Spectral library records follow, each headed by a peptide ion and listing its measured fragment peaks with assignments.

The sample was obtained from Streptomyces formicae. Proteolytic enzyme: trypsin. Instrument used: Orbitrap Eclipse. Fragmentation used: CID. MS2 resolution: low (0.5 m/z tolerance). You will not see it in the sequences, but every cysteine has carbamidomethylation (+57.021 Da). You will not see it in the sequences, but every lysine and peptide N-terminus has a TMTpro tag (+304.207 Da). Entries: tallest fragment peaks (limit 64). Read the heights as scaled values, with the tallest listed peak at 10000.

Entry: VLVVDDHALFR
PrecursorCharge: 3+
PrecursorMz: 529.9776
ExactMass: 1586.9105
data:
  173.03: 639
  175.10: 409  # y1
  253.08: 368
  269.83: 443
  270.15: 7134
  271.08: 660
  322.20: 4558  # y2
  322.76: 676
  370.66: 765  # y6-H2O(2+)
  379.69: 4731  # y6(2+)
  380.20: 1154
  395.14: 381
  404.27: 724  # b1
  427.87: 383
  435.22: 2354  # y3
  436.26: 411  # y3 M+1
  437.19: 1643  # y7(2+)
  437.72: 438
  443.75: 3350
  444.26: 1143
  451.30: 575
  456.23: 1582
  469.74: 687
  486.78: 2472  # y8(2+)
  487.27: 887
  506.34: 4297  # y4
  507.33: 891  # y4 M+1
  509.34: 532
  517.39: 3442  # b2
  518.10: 682
  518.48: 625
  518.83: 337
  524.05: 7021  # prec-H2O(3+)
  541.76: 1658  # b7(2+)
  542.27: 906
  577.34: 2539  # b8(2+)
  577.85: 699
  603.42: 1099
  616.47: 5708  # b3
  617.42: 1265  # b3 M+1
  633.83: 1311  # b9(2+)
  634.38: 554
  643.36: 1252  # y5
  644.31: 403  # y5 M+1
  707.31: 641  # b10(2+)
  707.87: 645
  714.40: 807
  715.53: 1909  # b4
  716.35: 1058  # b4 M+1
  716.83: 756
  717.36: 703
  758.41: 1181  # y6
  759.37: 380  # y6 M+1
  784.42: 381
  789.44: 10000
  790.45: 3206
  830.50: 2690  # b5
  831.53: 575  # b5 M+1
  873.42: 2952  # y7
  874.42: 1250  # y7 M+1
  945.54: 2217  # b6
  946.56: 825  # b6 M+1
  972.45: 1219  # y8
  973.37: 526  # y8 M+1
Probability correct: 99%